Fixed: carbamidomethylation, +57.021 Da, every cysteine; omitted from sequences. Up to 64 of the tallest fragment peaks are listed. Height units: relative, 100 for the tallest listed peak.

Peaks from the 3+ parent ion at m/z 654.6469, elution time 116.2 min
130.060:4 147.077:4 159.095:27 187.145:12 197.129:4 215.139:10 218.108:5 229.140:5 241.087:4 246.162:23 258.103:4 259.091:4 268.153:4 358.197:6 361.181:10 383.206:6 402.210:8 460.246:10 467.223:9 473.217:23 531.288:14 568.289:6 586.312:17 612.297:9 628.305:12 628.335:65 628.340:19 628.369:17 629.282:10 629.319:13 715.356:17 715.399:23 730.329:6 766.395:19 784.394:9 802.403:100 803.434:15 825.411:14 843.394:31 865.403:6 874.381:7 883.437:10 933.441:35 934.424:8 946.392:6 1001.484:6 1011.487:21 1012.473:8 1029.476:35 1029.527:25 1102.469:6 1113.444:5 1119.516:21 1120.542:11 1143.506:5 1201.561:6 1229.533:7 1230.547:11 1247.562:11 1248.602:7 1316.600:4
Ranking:
1) TIEEIEQWMSSPAVDAR: firm
Monoisotopic mass: 1960.9200 Da; Share of listed intensity explained: 56%; Bond coverage: 12 of 16; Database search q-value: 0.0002; Protein match: Xaa-Pro dipeptidase (D915_003212, A0A4E0RIJ6); Residues: 487-503; Taxon: Fasciola hepatica; Neutral mass: 1960.919 Da; Stretches of unproven order: T1-I2, D15-R17
Peak labels:
y3 361.18
y4 460.25
y5 531.29
y6 628.34
y7(2+) 358.20
y8 802.40
y9 933.44
y9(2+) 467.22
y10 1119.52
b2 215.14
b4 473.22
b5 586.31
b6 715.36
b7 843.39
b8 1029.48
b10 1247.56
y8-H2O 784.39
y15-H2O(2+) 865.40
b2-H2O 197.13
b5-H2O 568.29
b7-H2O 825.41
b8-H2O 1011.49
b8-NH3 1012.47
b9-NH3 1143.51
b10-H2O 1229.53
b10-NH3 1230.55
b11-H2O 1316.60
a2 187.15
a8 1001.48
internal-EE 259.09

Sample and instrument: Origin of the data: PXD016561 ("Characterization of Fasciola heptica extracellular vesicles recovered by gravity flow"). organism=Fasciola hepatica. The study characterises the protein cargo of extracellular vesicles released in vitro by adult Fasciola hepatica and isolated by a gravity flow dialysis method, comparing it with vesicles from differential centrifugation, and tests their immunomodulatory effects on murine dendritic cells. The deposited data are a shotgun proteomics identification of the gravity-flow vesicles. Experimental condition: material: extracellular vesicles from excretory-secretory products; time: adult stage, 5 h culture; extract: gravity flow dialysis isolation. Digestion protease: trypsin.